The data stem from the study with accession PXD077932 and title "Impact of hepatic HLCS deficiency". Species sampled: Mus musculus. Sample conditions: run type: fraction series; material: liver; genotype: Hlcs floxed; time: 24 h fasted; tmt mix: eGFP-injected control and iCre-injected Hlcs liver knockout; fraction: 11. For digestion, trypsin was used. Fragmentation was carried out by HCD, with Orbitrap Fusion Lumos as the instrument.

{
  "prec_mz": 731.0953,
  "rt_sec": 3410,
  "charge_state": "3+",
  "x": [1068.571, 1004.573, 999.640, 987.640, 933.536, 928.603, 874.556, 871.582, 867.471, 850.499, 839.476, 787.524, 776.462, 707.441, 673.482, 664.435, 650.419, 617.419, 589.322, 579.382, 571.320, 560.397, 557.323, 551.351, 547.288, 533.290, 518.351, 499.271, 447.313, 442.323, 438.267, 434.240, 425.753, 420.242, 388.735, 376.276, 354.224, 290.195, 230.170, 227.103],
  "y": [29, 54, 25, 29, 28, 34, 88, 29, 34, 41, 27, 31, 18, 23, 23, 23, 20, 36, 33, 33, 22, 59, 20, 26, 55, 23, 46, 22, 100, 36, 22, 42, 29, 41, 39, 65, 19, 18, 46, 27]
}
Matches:
- [+229.1629]-IVHAGC[+57.0215]PEVAGPTLLAK[+229.1629] (99%)
Calculated mass: 2190.2600 Da
Error: +1.8 ppm
Matched intensity: 51%
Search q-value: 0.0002
Source protein: Trans-L-3-hydroxyproline dehydratase (L3hypdh, Q9CXA2)
Protein positions: 34-50
Taxon: Mus musculus
Measured neutral mass: 2190.264 Da
What each peak is: y1 +K[+229.1629] at 376.276; y2 +A at 447.313; y3 +L at 560.397; y4 +L at 673.482; y6 +PT at 871.582; y7 +G at 928.603; y8 +A at 999.640; b2 +[+229.1629]-IV at 442.323; b3 +H at 579.382; b3++ at 290.195; b4 +A at 650.419; b5 +G at 707.441; b5++ at 354.224; b6 +C[+57.0215] at 867.471; b6++ at 434.240; b8++ +PE at 547.288; a6 at 839.476; int(PE) at 227.103; cleaved tag at 230.170
Looks chimeric with: [+229.1629]-AHLLADM[+15.9949]AHISGLVAAK[+229.1629] (3+), giving b2 at 438.267; y3 at 518.351; b3 at 551.351; y4 at 617.419; b4 at 664.435; y6 at 787.524; b6 at 850.499; y7 at 874.556; y8 at 987.640; b8 at 1068.571